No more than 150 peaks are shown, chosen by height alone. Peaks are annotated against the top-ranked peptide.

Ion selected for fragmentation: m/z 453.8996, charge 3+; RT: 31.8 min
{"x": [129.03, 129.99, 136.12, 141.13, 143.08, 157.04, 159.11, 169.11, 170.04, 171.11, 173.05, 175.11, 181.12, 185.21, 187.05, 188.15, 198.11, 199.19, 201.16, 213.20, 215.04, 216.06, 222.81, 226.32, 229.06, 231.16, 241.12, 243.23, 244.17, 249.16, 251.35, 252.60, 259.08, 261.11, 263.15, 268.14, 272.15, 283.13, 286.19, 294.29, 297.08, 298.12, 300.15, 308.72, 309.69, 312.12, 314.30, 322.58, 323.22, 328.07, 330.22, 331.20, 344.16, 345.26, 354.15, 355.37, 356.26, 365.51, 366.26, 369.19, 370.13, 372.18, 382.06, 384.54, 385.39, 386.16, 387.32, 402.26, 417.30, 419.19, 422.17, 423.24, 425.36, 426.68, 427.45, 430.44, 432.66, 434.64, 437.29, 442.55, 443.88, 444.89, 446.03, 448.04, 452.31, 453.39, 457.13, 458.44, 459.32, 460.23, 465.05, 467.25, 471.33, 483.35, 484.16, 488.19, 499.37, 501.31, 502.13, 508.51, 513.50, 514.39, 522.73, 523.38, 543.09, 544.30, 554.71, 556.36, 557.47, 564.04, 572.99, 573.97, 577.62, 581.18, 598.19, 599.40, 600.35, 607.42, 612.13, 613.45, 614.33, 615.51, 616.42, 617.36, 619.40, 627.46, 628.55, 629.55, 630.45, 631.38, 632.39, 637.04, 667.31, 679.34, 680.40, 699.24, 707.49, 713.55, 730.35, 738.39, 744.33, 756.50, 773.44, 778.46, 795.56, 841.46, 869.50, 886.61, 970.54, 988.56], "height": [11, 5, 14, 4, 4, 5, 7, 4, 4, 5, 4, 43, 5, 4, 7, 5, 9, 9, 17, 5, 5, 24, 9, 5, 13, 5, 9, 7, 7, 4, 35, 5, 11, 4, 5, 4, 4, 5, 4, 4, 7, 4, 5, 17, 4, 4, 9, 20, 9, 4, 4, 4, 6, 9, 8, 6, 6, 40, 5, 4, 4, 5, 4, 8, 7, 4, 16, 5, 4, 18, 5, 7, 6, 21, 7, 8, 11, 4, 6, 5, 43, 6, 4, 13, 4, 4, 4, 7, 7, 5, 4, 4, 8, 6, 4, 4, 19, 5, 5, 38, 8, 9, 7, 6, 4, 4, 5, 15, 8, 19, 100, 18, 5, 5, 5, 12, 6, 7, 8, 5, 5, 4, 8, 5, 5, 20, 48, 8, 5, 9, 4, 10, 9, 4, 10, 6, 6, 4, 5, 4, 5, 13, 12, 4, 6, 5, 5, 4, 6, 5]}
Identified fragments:
y9^2+ 572.99
y7^2+ 443.88
y1 175.11
y8^2+ 508.51
b2 216.06
y5^2+ 322.58
y8-H2O^2+ 499.37
y6^2+ 387.32
parent-H2O^3+ 448.04
y6 773.44
y10^2+ 637.04
y3^2+ 222.81
b2-H2O 198.11
Assignment: SQEELEAEIRR
Certainty: 0.99
Other contenders: none
Modified residues: none | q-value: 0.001 | Residues the ladder does not order: A7-E8, I9-R10

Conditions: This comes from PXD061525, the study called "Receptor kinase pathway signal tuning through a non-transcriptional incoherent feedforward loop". This one is from Arabidopsis thaliana. Anti-GFP immunoprecipitation of MAKR5-GFP, SDS-PAGE, in-gel trypsin digestion (5 lane slices for shotgun, or MAKR5 band for phospho analysis); nano-LC C18 on an Orbitrap Fusion, DDA top speed, HCD, ion-trap MS2. Sample conditions: treatment: CLE45 peptide; material: roots; dose: 20 nM; time: 3 h treatment; extract: anti-GFP immunoprecipitate, gel lane 15-250 kDa. Enzyme: trypsin. Note that the instrument was Orbitrap Fusion. Fragment m/z values are accurate only to about 0.5.